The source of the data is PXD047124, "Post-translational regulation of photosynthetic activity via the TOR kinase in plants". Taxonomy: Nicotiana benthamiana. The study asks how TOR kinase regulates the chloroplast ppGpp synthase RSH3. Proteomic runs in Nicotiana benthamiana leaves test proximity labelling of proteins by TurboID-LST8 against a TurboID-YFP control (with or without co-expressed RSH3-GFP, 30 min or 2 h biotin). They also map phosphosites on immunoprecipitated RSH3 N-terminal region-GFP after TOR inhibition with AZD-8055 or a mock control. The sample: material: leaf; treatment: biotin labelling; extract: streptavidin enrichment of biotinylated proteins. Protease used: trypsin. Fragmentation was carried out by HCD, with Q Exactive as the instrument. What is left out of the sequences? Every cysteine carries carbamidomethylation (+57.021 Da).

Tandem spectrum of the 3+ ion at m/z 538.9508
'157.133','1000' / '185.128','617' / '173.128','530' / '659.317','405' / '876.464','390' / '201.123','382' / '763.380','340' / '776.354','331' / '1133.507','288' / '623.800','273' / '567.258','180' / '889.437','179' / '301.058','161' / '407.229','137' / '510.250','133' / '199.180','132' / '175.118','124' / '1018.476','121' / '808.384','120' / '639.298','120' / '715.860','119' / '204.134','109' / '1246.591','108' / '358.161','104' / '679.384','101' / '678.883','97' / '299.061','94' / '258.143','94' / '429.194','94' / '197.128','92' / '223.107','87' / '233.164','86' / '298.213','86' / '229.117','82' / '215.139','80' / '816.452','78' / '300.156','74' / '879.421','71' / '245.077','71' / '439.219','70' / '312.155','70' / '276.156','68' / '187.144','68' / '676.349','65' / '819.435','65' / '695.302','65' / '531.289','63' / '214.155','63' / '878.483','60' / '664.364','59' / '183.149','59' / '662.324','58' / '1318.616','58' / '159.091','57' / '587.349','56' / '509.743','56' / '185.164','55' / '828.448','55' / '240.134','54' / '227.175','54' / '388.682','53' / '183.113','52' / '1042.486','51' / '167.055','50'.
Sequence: ALIALDELHEAYEK (near certain)
Mods: none
Elemental formula: C73H115N17O24
Calculated mass: 1613.8301 Da
Mass error: +0.3 ppm
Explained intensity: 58%
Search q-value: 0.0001
Measured neutral mass: 1613.831 Da
What each peak is:
'157.133','1000' "a2" / '185.128','617' "b2" / '173.128','530' "unknown" / '659.317','405' "y11(2+)" / '876.464','390' "unknown" / '201.123','382' "internal-LD-28" / '763.380','340' "unknown" / '776.354','331' "y6" / '1133.507','288' "y9" / '623.800','273' "y10(2+)" / '567.258','180' "y9(2+)" / '889.437','179' "y7" / '301.058','161' "unknown" / '407.229','137' "unknown" / '510.250','133' "y4" / '199.180','132' "internal-LI-28" / '175.118','124' "unknown" / '1018.476','121' "y8" / '808.384','120' "unknown" / '639.298','120' "y5" / '715.860','119' "y12(2+)" / '204.134','109' "unknown" / '1246.591','108' "y10" / '358.161','104' "internal-LDE" / '679.384','101' "unknown" / '678.883','97' "unknown" / '299.061','94' "unknown" / '258.143','94' "y2-18" / '429.194','94' "internal-ALDE" / '197.128','92' "unknown" / '223.107','87' "unknown" / '233.164','86' "unknown" / '298.213','86' "b3" / '229.117','82' "internal-LD" / '215.139','80' "unknown" / '816.452','78' "unknown" / '300.156','74' "internal-ALD" / '879.421','71' "unknown" / '245.077','71' "internal-DE" / '439.219','70' "y3" / '312.155','70' "unknown" / '276.156','68' "y2" / '187.144','68' "unknown" / '676.349','65' "unknown" / '819.435','65' "unknown" / '695.302','65' "unknown" / '531.289','63' "unknown" / '214.155','63' "unknown" / '878.483','60' "unknown" / '664.364','59' "unknown" / '183.149','59' "unknown" / '662.324','58' "unknown" / '1318.616','58' "unknown" / '159.091','57' "unknown" / '587.349','56' "unknown" / '509.743','56' "y8(2+)" / '185.164','55' "unknown" / '828.448','55' "unknown" / '240.134','54' "unknown" / '227.175','54' "internal-LI" / '388.682','53' "y6(2+)" / '183.113','52' "unknown" / '1042.486','51' "unknown" / '167.055','50' "unknown".